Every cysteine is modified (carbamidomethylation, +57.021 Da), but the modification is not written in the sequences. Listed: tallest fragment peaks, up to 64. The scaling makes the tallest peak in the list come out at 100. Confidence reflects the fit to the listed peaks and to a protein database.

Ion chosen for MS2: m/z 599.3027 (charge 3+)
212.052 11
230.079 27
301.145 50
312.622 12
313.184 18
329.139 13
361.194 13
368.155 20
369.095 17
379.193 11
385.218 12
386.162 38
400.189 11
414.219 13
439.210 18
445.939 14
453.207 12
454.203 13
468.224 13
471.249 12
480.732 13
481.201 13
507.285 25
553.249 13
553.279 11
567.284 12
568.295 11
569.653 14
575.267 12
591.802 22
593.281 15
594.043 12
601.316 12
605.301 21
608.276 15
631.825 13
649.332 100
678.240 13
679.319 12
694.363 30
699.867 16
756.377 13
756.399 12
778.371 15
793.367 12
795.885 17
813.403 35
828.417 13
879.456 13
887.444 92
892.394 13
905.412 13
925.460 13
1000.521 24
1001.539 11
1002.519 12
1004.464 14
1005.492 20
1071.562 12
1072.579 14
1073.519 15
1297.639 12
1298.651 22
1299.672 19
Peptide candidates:
1. GLDGGVPEAIGHWNVFK | 0.90
Modified residues: none | Monoisotopic mass: 1794.9053 Da | Error: -10.6 ppm | Explained intensity: 31% | Bond coverage: 7 of 16 | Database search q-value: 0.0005 | Observed mass: 1794.886 Da | Order taken from the database: G1-L2, D3-G5, P7-E8, G11-W13, N14-K17
What each peak is:
507.285 → y4
887.444 → y7
1000.521 → y8
1071.562 → y9
1297.639 → y11
649.332 → y11++
813.403 → y15++
400.189 → b5
591.802 → y10-H2O++
778.371 → b9-H2O
605.301 → PEAIGH internal

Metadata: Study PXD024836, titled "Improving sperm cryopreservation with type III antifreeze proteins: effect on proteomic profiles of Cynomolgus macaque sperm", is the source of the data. Conditions of this sample: organism: Macaca fascicularis; material: sperm. Protease for the digest: trypsin. What were the spectra measured on? timsTOF Pro.